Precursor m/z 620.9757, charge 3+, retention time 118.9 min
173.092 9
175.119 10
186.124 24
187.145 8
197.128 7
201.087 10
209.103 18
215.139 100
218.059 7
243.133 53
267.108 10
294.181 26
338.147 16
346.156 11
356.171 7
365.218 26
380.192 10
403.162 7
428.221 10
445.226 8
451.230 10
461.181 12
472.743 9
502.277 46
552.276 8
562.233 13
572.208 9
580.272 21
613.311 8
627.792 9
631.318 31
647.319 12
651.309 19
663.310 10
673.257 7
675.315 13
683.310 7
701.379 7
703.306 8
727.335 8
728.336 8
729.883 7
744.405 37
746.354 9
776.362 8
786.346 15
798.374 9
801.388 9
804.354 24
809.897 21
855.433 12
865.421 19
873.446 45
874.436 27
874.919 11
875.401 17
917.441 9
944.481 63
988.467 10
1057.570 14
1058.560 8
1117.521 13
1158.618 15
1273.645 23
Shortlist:
1) IEC[Carbamidomethyl]GKDTLAELEHAFK: 0.99
Mods: carbamidomethylation on C3
Share of listed intensity explained: 77%
Cleavages seen: 13 of 15
Species: Cupriavidus metallidurans
Observed mass: 1859.905 Da
Order not shown by the fragments: I1-E2, F15-K16
Marked peaks: AE-CO internal = 173.092; GK internal = 186.124; AE internal = 201.087; HA internal = 209.103; a2 = 215.139; C[Carbamidomethyl]G internal = 218.059; b2 = 243.133; EH internal = 267.108; y2 = 294.181; EHA internal = 338.147; C[Carbamidomethyl]GK internal = 346.156; HAF internal = 356.171; y3 = 365.218; LEH internal = 380.192; b3 = 403.162; y7-H2O(2+) = 428.221; LEHA internal = 451.230; C[Carbamidomethyl]GKD internal = 461.181; y8(2+) = 472.743; y4 = 502.277; y5-H2O = 613.311; y5 = 631.318; a6 = 675.315; y12(2+) = 701.379; b6 = 703.306; y13(2+) = 729.883; y6 = 744.405; a7 = 776.362; b7-H2O = 786.346; y14-NH3(2+) = 801.388; b7 = 804.354; y14(2+) = 809.897; y7-H2O = 855.433; y15-H2O(2+) = 865.421; y7 = 873.446; b8 = 917.441; y8 = 944.481; b9 = 988.467; y9 = 1057.570; b10 = 1117.521; y10 = 1158.618; y11 = 1273.645

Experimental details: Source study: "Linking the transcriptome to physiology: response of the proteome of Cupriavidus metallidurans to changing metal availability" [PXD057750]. Material from Cupriavidus metallidurans CH34 was analysed. Recorded for this sample: medium: Tris-buffered mineral salt medium with sodium gluconate. Enzyme: trypsin. Fragmentation by HCD; spectra measured on Orbitrap Exploris 480.